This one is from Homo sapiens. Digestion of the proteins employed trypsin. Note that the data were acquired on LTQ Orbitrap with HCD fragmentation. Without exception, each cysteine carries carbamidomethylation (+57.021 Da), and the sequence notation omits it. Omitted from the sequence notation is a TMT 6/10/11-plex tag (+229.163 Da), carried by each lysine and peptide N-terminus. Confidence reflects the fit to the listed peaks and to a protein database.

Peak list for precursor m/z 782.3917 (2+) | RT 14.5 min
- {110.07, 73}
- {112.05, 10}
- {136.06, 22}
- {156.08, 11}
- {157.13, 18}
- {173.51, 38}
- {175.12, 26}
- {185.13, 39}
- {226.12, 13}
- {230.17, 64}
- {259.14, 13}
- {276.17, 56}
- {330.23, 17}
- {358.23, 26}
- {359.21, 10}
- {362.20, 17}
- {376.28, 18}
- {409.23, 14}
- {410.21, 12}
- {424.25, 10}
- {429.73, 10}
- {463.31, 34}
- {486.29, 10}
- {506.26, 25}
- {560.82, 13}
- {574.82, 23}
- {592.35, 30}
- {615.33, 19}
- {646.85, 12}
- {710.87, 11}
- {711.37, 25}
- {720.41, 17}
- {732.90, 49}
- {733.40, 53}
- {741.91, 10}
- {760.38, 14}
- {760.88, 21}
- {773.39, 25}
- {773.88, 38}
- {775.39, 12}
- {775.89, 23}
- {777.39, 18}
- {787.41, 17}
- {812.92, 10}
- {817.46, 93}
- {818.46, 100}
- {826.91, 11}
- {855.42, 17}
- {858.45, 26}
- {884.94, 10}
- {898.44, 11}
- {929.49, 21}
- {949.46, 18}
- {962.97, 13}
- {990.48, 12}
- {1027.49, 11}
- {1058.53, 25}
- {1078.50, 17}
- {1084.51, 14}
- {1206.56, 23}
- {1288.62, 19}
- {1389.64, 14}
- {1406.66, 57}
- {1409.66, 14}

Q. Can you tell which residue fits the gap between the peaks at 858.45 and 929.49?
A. Gap: 71.04 | Match: alanine (A) | Residue mass: 71.04

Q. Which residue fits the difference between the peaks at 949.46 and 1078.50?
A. The spacing of 129.04 matches glutamate (E), whose residue mass is 129.04.

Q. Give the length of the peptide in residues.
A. The peptide is 12 residues long.

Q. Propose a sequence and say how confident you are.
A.
  QQETAAAETETR: 99%

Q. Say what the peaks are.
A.
175.12 → y1
276.17 → y2
506.26 → y4
949.46 → y9
1078.50 → y10
1206.56 → y11
358.23 → b1
486.29 → b2
615.33 → b3
787.41 → b5
858.45 → b6
929.49 → b7
1058.53 → b8
1288.62 → b10
259.14 → y2-17
330.23 → a1
773.39 → parent-18(2+)
773.88 → parent-17(2+)
230.17 → tag ion